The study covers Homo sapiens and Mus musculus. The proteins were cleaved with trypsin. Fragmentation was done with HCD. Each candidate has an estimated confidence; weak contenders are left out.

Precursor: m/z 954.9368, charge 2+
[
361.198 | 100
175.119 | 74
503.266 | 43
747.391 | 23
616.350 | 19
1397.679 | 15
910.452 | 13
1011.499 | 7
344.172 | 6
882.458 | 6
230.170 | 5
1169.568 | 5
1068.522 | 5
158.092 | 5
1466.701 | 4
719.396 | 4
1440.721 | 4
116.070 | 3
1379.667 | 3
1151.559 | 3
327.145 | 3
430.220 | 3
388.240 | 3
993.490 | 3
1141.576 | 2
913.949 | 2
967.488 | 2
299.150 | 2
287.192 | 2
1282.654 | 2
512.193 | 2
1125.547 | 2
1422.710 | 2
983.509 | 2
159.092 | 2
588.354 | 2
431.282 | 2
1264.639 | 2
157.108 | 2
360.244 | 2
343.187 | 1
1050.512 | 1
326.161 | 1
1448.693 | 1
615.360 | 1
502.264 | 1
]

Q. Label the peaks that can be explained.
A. y1-H2O at 157.108, y1-NH3 at 158.092, imm(W) at 159.092, y1 at 175.119, cleaved tag at 230.170, b1 at 287.192, y2-H2O at 343.187, y2-NH3 at 344.172, a2 at 360.244, y2 at 361.198, b2 at 388.240, b3 at 503.266, y3 at 512.193, a4 at 588.354, b4 at 616.350, a5 at 719.396, b5 at 747.391, a6 at 882.458, b6 at 910.452, a7 at 983.509, b7-H2O at 993.490, b7 at 1011.499, b8-H2O at 1050.512, b8 at 1068.522, a9 at 1141.576, b9-H2O at 1151.559, b9 at 1169.568, b10-H2O at 1264.639, b10 at 1282.654, b11-H2O at 1379.667, b11 at 1397.679

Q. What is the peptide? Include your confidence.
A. (tmt)-GTDIMYTGTLDC(triox)WR
Confidence: high

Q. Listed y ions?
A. y1, y2 and y3.